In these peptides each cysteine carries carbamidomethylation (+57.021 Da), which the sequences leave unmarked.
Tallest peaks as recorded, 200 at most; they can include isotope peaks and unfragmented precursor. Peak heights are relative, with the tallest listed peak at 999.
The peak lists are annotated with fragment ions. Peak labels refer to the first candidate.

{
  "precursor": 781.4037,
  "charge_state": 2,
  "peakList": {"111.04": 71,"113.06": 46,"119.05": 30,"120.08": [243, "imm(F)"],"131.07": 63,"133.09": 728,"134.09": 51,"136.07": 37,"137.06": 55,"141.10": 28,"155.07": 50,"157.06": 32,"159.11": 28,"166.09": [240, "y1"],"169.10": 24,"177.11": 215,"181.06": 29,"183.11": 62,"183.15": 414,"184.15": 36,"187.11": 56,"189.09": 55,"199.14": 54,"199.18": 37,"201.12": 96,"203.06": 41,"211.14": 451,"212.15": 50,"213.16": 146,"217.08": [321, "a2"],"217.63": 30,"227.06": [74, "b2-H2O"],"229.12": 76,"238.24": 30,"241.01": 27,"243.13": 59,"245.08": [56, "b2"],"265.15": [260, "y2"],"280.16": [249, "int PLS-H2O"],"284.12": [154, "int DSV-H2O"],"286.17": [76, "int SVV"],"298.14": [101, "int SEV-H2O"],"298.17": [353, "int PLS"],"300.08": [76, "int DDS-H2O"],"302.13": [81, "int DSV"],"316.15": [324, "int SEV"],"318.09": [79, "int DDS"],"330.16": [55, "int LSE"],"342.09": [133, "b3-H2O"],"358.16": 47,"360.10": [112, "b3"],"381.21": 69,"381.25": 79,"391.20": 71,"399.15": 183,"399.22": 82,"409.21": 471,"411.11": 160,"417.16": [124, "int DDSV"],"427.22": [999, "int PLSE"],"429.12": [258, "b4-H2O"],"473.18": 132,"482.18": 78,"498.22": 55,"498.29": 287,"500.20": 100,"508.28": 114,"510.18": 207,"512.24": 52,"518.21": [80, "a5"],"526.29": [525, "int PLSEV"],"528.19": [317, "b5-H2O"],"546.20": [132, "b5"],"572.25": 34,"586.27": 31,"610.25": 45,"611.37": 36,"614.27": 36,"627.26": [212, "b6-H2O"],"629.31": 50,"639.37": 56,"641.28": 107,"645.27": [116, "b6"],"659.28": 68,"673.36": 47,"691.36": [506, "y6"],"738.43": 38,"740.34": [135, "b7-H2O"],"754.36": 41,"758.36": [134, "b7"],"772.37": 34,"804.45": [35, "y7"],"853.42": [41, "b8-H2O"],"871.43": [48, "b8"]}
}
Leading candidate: EDDSVVLIPLSEVF
Reliability: 0.99
Intensity explained: 53%; Backbone bonds with an ion: 8 of 13; Protein match: Ecto-ADP-ribosyltransferase 3 (Art3, Q8R2G4); Position in protein: 217-230; Organism: Mus musculus

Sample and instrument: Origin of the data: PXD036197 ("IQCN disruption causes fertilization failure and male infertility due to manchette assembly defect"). The material is from Mus musculus. Recorded for this sample: strain: C57BL/6J; material: testis; time: 8 weeks of age; extract: calmodulin immunoprecipitation eluate. Digestion of the proteins employed trypsin. What were the spectra measured on? Q Exactive HF. Fragment m/z values are singly charged equivalents where a charge could be assigned, and as recorded otherwise.